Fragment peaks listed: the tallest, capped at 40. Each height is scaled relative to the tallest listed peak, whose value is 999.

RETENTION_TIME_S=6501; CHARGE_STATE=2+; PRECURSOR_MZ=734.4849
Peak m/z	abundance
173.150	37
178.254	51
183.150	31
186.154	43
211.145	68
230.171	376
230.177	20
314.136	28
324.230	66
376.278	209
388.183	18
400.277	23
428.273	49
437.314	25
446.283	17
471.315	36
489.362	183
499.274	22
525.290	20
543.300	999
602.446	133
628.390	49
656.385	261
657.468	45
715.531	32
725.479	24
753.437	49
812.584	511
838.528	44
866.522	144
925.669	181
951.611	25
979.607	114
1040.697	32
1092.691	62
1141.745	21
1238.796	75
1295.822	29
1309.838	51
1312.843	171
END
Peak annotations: 376.278 -> y1 +K(+229.16), 489.362 -> y2 +L, 602.446 -> y3 +I, 715.531 -> y4 +L, 812.584 -> y5 +P, 925.669 -> y6 +I, 1040.697 -> y7 +D, 1141.745 -> y8 +T, 428.273 -> b2 +(+229.16)-PT, 543.300 -> b3 +D, 656.385 -> b4 +I, 753.437 -> b5 +P, 866.522 -> b6 +L, 979.607 -> b7 +I, 1092.691 -> b8 +L, 525.290 -> b3-H2O, 400.277 -> a2, 628.390 -> a4, 838.528 -> a6, 951.611 -> a7, 725.479 -> prec-H2O++, 183.150 -> int. IP-CO, 211.145 -> int. IP, 324.230 -> int. IPL, 437.314 -> int. IPLI, 230.171 -> cleaved tag
Peptide call: (+229.16)-PTDIPLILK(+229.16)
Match confidence: high
Competing matches: none in contention
Modifications: a TMT 6/10/11-plex tag on the N-terminus and a TMT 6/10/11-plex tag on K9
Elemental formula: C64[13C]8H124N12[15N]2O17
Theoretical neutral mass: 1466.9478 Da
Explained intensity: 85%
Measured neutral mass: 1466.955 Da

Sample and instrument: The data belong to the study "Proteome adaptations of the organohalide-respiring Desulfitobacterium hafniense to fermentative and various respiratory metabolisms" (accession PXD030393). Biological source: Desulfitobacterium hafniense DCB-2. The sample: strain: DCB-2; material: cells; extract: OFF-Gel peptide fraction; fraction: 06. Proteolytic enzyme: trypsin. The instrument in this experiment was Orbitrap Fusion Lumos; ions were fragmented by HCD.